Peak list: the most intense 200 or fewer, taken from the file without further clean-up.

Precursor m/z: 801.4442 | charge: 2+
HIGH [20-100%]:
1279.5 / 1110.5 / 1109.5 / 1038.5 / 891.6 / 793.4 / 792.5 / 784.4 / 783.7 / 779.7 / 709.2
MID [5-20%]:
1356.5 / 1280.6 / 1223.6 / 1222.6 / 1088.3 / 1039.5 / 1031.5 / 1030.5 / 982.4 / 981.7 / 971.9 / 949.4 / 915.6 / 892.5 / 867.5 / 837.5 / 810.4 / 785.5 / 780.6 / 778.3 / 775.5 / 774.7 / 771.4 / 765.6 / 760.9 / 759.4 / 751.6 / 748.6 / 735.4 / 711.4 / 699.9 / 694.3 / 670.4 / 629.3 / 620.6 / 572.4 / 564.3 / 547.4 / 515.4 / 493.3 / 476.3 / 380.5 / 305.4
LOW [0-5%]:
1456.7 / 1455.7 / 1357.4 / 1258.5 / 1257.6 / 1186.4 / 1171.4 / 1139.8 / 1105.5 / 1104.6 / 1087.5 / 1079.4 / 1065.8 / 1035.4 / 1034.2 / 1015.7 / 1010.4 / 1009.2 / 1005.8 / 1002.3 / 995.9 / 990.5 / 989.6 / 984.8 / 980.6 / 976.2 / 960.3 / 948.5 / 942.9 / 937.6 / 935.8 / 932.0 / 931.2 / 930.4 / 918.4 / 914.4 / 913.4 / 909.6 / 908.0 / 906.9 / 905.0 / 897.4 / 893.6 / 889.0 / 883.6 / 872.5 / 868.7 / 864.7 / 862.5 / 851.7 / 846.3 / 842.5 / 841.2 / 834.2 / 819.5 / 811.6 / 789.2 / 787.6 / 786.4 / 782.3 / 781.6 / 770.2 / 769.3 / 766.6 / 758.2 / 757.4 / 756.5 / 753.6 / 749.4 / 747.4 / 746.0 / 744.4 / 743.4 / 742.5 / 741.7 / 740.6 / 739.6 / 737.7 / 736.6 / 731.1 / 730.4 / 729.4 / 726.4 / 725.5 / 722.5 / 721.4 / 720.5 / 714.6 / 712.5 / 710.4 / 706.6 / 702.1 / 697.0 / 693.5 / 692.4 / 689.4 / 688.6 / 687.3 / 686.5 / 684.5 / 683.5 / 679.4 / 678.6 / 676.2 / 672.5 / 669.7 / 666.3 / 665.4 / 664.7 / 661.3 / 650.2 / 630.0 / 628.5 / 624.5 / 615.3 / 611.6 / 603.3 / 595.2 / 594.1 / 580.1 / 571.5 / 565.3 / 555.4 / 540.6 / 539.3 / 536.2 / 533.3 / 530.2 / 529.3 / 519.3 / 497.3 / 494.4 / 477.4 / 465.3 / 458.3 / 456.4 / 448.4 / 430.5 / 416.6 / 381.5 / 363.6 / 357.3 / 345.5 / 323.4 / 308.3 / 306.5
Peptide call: ANHGIAFVGYGVAVVK 99%
Molecular formula: C75H116N20O19 | Share of listed intensity explained: 40% | Cleavages seen: 12 of 15 | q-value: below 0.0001 | Precursor neutral mass: 1600.874 Da | Residues the ladder does not order: A1-N2, V12-A13
Explained peaks: 515.4: y5, 572.4: y6, 735.4: y7, 891.6: y9, 1038.5: y10, 1109.5: y11, 1222.6: y12, 1279.5: y13, 709.2: y14^2+, 493.3: b5, 564.3: b6, 711.4: b7, 810.4: b8, 867.5: b9, 1030.5: b10, 1087.5: b11, 1257.6: b13, 1455.7: b15, 775.5: y8-17, 476.3: b5-17, 547.4: b6-17, 694.3: b7-17, 477.4: b5-17 13C, 494.4: b5 13C, 565.3: b6 13C, 712.5: b7 13C, 736.6: y7 13C, 811.6: b8 13C, 892.5: y9 13C, 1031.5: b10 13C, 1039.5: y10 13C, 1110.5: y11 13C, 1223.6: y12 13C, 1258.5: b13 13C, 1280.6: y13 13C, 1456.7: b15 13C

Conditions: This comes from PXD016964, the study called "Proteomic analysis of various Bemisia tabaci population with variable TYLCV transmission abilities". The sample originates from Bemisia tabaci. Whole-body proteomes of nine laboratory-reared whitefly populations from two cryptic species (MEAM1 and MED) differing in their ability to transmit Tomato yellow leaf curl virus were compared. The aim was to find insect and bacterial symbiont proteins associated with efficient virus transmission, with three biological and three technical replicates per population. The sample: material: whole adult insects; medium: cotton seedlings. Proteolysis: trypsin. MS instrument: LTQ Orbitrap Velos. Fragment masses are of low resolution, good to about 0.5 m/z.